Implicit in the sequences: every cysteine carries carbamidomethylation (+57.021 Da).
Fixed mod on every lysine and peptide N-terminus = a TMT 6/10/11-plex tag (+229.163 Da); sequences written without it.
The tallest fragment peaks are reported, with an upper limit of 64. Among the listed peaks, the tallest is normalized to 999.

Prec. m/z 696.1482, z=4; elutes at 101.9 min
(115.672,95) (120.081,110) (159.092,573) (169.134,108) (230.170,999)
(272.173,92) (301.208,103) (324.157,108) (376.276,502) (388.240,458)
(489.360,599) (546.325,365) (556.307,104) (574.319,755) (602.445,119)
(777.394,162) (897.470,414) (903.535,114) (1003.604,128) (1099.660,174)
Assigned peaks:
- tag ion, 230.170
- b3, 574.319
- y2, 489.360
- immonium W, 159.092
- y1, 376.276
- b2, 388.240
- b6, 897.470
- a3, 546.325
- y8, 1099.660
- y3, 602.445
- y6, 903.535
- int(PPE), 324.157
- b3-H2O, 556.307
- b1, 301.208
Sequence: ASWPPEWLEKPVGEDILK
Posterior probability: 0.99
Calculated mass: 2780.5721 Da
Intensity explained: 89%
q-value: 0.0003
Protein match: Glutathione S-transferase rho (gstr, Q1L907)
Location: 207-224
Observed mass: 2780.564 Da

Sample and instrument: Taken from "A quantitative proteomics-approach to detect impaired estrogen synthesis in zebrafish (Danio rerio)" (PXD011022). Sample source (organism): Danio rerio. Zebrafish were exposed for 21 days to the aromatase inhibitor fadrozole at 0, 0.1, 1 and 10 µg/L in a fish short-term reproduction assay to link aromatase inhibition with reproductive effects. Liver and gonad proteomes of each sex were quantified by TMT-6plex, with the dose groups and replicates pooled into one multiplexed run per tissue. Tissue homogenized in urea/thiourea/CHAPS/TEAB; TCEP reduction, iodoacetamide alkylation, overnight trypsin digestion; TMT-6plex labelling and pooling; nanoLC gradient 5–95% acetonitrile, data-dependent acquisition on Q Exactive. Recorded for this sample: material: liver; time: 21 days exposure. The peptides result from digestion with trypsin. For these measurements the instrument was Q Exactive.